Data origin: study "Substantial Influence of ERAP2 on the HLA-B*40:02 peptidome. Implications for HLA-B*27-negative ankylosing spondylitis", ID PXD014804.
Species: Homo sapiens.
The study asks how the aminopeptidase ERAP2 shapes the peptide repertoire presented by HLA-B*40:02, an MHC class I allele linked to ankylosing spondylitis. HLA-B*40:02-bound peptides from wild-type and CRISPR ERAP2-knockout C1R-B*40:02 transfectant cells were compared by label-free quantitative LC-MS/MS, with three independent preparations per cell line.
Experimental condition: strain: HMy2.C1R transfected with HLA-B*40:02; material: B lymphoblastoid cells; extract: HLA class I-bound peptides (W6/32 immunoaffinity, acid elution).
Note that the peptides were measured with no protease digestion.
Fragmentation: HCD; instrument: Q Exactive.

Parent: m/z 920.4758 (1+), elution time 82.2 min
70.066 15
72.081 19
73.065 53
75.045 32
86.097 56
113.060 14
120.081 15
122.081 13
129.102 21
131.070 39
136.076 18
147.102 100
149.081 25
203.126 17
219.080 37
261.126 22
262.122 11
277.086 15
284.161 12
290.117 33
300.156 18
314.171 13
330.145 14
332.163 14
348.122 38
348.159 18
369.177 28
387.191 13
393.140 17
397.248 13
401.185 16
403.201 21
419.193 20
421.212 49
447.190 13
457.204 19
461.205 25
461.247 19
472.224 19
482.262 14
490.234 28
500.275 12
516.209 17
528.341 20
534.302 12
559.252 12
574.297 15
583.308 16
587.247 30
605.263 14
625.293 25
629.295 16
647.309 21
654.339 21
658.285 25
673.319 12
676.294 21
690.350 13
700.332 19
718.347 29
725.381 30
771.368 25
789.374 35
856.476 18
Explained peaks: 86.097 -> L/I immonium; 290.117 -> int. M[Oxidation]AA; 300.156 -> b3; 332.163 -> int. LM[Oxidation]A; 348.159 -> int. SLM[Oxidation]; 369.177 -> b4-H2O; 387.191 -> b4; 403.201 -> y4-H2O; 421.212 -> y4; 461.247 -> int. LSLM[Oxidation]; 482.262 -> b5-H2O; 500.275 -> b5; 534.302 -> y5; 583.308 -> b6-CH4SO; 629.295 -> b6-H2O; 647.309 -> b6; 690.350 -> a7; 700.332 -> b7-H2O; 718.347 -> b7; 725.381 -> b8-CH4SO; 771.368 -> b8-H2O; 789.374 -> b8; 856.476 -> precursor-CH4SO
Best match: GELSLM[Oxidation]AAL
Assignment confidence: 0.99
Mods: oxidation on M6; Calculated mass: 919.4685 Da; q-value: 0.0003; Protein match: 3-hydroxy-3-methylglutaryl-coenzyme A reductase (HMGCR, P04035); Protein positions: 849-857; Observed mass: 919.469 Da